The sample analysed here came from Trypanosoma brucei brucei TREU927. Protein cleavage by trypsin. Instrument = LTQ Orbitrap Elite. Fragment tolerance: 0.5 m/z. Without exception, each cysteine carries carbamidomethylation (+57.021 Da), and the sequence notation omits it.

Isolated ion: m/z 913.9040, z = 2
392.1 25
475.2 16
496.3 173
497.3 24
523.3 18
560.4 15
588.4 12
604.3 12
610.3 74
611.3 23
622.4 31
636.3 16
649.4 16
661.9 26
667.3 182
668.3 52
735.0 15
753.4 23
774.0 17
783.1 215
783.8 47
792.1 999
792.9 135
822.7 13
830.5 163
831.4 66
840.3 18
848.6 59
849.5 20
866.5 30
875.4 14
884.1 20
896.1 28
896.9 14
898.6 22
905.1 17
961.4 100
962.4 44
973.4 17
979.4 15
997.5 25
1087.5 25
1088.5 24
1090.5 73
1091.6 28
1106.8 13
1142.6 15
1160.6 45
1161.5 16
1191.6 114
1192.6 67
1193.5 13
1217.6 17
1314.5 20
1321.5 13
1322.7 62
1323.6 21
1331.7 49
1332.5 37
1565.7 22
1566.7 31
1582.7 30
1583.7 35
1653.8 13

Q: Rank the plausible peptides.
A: MLPYMTEMYGNPHSR, 99%

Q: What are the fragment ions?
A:
  792.1 y13++
  783.1 y13-H2O++ or b13++
  667.3 y6+
  496.3 y4+
  830.5 y7+
  1191.6 y10+
  961.4 y8+
  610.3 y5+
  1090.5 y9+
  1192.6 y10+ isotope
  831.4 y7+ isotope
  1322.7 y11+
  668.3 y6+ isotope
  1331.7 b11+
  1160.6 b9+
  962.4 y8+ isotope
  1332.5 b11+ isotope
  1583.7 y13+ isotope
  1582.7 y13+
  866.5 b7+
  1091.6 y9+ isotope
  661.9 y11++
  997.5 b8+
  497.3 y4+ isotope
  611.3 y5+ isotope
  1323.6 y11+ isotope
  1314.5 b11-NH3+
  636.3 b5+
  1161.5 b9+ isotope
  1142.6 b9-H2O+
  979.4 b8-H2O+